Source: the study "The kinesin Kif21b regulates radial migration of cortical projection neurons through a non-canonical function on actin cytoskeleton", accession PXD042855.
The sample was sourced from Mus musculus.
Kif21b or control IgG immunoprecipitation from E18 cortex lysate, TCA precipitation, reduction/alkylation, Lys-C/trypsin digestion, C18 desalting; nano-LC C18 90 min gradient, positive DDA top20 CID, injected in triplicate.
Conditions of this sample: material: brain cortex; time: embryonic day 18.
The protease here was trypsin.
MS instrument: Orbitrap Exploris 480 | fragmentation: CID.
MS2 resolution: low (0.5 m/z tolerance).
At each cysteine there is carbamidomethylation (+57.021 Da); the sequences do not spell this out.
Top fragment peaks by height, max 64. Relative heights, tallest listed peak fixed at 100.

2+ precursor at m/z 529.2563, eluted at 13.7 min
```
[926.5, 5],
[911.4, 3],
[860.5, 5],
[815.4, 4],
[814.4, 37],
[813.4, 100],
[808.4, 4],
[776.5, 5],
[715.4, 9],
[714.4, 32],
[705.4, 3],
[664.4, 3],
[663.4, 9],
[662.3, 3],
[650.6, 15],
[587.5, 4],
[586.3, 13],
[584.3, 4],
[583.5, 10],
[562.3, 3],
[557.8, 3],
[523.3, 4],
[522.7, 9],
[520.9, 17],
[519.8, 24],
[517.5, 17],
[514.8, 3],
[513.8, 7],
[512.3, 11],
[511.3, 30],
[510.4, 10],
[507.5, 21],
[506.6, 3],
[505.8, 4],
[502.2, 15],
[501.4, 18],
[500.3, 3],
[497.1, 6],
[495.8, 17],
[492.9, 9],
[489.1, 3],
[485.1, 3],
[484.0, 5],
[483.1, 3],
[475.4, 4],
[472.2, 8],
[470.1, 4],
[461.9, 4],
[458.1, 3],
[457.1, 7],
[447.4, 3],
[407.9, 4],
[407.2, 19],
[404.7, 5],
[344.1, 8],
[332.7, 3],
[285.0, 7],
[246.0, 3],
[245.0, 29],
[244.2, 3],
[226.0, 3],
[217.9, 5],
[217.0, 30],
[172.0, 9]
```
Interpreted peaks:
457.1: y3 +M[Oxidation]YK
586.3: y4 +E
714.4: y5 +Q
813.4: y6 +V
407.2: y6 2+
926.5: y7 +I
245.0: b2 +MI
344.1: b3 +V
472.2: b4 +Q
911.4: b7 +EM[Oxidation]Y
217.0: a2
458.1: y3 13C
715.4: y5 13C
814.4: y6 13C
Interpretation: MIVQEM[Oxidation]YK
How sure: 0.99
Modified residues: oxidation on M6; Theoretical neutral mass: 1056.4984 Da; Explained intensity: 45%; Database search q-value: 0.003; From protein: NCK-interacting protein with SH3 domain (Nckipsd, Q9ESJ4); Residues: 697-704; Organism: Mus musculus